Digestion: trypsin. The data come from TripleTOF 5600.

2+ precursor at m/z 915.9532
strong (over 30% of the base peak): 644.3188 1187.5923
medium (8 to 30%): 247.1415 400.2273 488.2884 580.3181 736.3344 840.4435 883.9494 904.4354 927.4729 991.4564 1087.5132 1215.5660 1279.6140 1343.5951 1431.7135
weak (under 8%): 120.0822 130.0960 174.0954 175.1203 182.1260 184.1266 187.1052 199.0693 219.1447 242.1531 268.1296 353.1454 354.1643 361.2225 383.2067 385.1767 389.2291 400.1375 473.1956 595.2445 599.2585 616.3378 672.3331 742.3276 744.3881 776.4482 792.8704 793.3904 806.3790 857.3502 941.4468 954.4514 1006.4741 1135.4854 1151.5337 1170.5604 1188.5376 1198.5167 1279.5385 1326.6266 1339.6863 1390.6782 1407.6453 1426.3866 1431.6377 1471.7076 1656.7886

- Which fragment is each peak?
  {"175.1203": "y1 +R", "400.2273": "y3 +PQ", "644.3188": "y5 +PM[Oxidation]", "840.4435": "y7 +PV", "927.4729": "y8 +S", "1087.5132": "y9 +C[Carbamidomethyl]", "1215.5660": "y10 +Q", "1343.5951": "y11 +Q", "736.3344": "y12^2+ +Q", "792.8704": "y13^2+ +L", "247.1415": "b2 +VF", "488.2884": "b4 +LQ", "616.3378": "b5 +Q", "904.4354": "b7 +QC[Carbamidomethyl]", "991.4564": "b8 +S", "1187.5923": "b10 +PV", "1656.7886": "b14", "383.2067": "y3-NH3", "580.3181": "y5-CH4SO", "1198.5167": "y10-NH3", "1279.6140": "y11-CH4SO", "1170.5604": "b10-NH3", "883.9494": "precursor-CH4SO^2+", "120.0822": "F immonium"}

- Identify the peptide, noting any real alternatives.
  VFLQQQC[Carbamidomethyl]SPVPM[Oxidation]PQR
Assignment confidence: 99%
Runners-up: none in contention

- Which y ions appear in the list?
  y1, y3, y5, y7, y8, y9, y10, y11, y12 and y13.

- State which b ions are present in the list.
  b2, b4, b5, b7, b8, b10 and b14.

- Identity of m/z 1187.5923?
  Peak at m/z 1187.5923, assigned b10: the first 10 residues (VFLQQQCSPV), charge 1+.